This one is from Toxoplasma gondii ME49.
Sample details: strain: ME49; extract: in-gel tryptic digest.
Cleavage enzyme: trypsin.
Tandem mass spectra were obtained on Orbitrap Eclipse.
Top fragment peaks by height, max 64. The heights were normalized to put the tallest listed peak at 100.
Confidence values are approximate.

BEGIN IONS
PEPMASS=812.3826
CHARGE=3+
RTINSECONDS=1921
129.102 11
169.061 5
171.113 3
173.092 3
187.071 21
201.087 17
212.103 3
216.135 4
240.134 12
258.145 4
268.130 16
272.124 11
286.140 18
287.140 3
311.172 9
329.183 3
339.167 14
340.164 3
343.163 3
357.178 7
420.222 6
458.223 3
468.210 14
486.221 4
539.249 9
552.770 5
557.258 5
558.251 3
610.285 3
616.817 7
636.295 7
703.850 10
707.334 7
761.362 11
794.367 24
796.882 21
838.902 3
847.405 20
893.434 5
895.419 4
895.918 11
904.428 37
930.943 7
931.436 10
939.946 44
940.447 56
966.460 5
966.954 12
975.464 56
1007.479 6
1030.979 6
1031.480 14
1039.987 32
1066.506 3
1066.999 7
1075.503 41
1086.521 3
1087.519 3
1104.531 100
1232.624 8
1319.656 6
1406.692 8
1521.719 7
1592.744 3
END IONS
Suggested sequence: EGVAEAANTADSSKPNVSASESASR (prob. 99%)
Modifications: none; Theoretical neutral mass: 2434.1208 Da; Error: +2.1 ppm; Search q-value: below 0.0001; Taxon: Toxoplasma gondii; Precursor neutral mass: 2434.126 Da; Order taken from the database: E1-G2, S20-E21, S22-R25
Annotated peaks: 420.22 is y_4, 636.30 is y_6, 707.33 is y_7, 794.37 is y_8, 893.43 is y_9, 1007.48 is y_10, 1104.53 is y_11, 552.77 is y_11(2+), 1232.62 is y_12, 616.82 is y_12(2+), 1319.66 is y_13, 1406.69 is y_14, 703.85 is y_14(2+), 1521.72 is y_15, 761.36 is y_15(2+), 1592.74 is y_16, 796.88 is y_16(2+), 847.41 is y_17(2+), 904.43 is y_18(2+), 939.95 is y_19(2+), 975.46 is y_20(2+), 1039.99 is y_21(2+), 1075.50 is y_22(2+), 187.07 is b_2, 286.14 is b_3, 357.18 is b_4, 486.22 is b_5, 557.26 is b_6, 1086.52 is y_11-H2O, 895.42 is y_18-H2O(2+), 895.92 is y_18-NH3(2+), 930.94 is y_19-H2O(2+), 931.44 is y_19-NH3(2+), 966.46 is y_20-H2O(2+), 966.95 is y_20-NH3(2+), 1030.98 is y_21-H2O(2+), 1031.48 is y_21-NH3(2+), 1066.51 is y_22-H2O(2+), 1067.00 is y_22-NH3(2+), 169.06 is b_2-H2O, 268.13 is b_3-H2O, 339.17 is b_4-H2O, 468.21 is b_5-H2O, 539.25 is b_6-H2O, 610.29 is b_7-H2O, 258.15 is a_3, 329.18 is a_4, 458.22 is a_5, 171.11 is int VA, 173.09 is int TA, 201.09 is int AE, 212.10 is int PN, 216.14 is int SK, 272.12 is int AEA, 311.17 is int PNV, 343.16 is int AEAA, 940.45 is y_19(2+) M+1, 1087.52 is y_11-H2O M+1